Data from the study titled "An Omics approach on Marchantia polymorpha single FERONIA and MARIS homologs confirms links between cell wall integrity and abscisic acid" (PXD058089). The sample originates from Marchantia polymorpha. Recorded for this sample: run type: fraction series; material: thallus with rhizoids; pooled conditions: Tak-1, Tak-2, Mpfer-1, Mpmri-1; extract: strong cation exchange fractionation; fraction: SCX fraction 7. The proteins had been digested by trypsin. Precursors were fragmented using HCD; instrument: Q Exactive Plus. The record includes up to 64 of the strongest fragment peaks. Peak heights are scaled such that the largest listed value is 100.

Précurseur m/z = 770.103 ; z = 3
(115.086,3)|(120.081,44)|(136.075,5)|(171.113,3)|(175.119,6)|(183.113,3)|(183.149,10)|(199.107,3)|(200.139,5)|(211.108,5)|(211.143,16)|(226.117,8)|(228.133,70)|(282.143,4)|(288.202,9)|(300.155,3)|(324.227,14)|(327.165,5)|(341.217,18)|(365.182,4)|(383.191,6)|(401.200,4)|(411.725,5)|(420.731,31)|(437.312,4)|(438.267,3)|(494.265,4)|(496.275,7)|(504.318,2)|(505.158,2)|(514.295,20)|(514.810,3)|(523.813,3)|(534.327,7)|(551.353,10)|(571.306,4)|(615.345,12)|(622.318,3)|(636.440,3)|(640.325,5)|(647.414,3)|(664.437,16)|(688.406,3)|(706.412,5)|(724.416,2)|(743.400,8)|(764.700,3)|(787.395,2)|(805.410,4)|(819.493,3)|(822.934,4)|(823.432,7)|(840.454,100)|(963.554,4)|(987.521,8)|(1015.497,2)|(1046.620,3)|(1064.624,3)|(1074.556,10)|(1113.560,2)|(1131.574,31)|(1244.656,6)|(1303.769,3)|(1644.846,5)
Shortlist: {"LNLPILPTTTIGSFPQTPELR": 0.99}
Calculated monoisotopic mass: 2307.2838 Da | Cleavages seen: 15 of 20 | Precursor neutral mass: 2307.287 Da
Annotation:
* 175.119 = y1
* 288.202 = y2
* 514.295 = y4
* 615.345 = y5
* 743.400 = y6
* 840.454 = y7
* 420.731 = y7^2+
* 987.521 = y8
* 494.265 = y8^2+
* 1074.556 = y9
* 1131.574 = y10
* 1244.656 = y11
* 1644.846 = y15
* 822.934 = y15^2+
* 228.133 = b2
* 341.217 = b3
* 438.267 = b4
* 551.353 = b5
* 664.437 = b6
* 1064.624 = b10
* 823.432 = y7-17
* 411.725 = y7-18^2+
* 1113.560 = y10-18
* 211.108 = b2-17
* 534.327 = b5-17
* 647.414 = b6-17
* 1046.620 = b10-18
* 1303.769 = b13-18
* 200.139 = a2
* 636.440 = a6
* 171.113 = int. IG
* 183.149 = int. LP-28
* 199.107 = int. PT
* 211.143 = int. LP
* 226.117 = int. PQ
* 282.143 = int. PTT-18
* 300.155 = int. PTT
* 324.227 = int. LPI
* 327.165 = int. PQT
* 401.200 = int. PTTT
* 437.312 = int. LPIL
* 571.306 = int. PTTTIG
* 120.081 = immonium F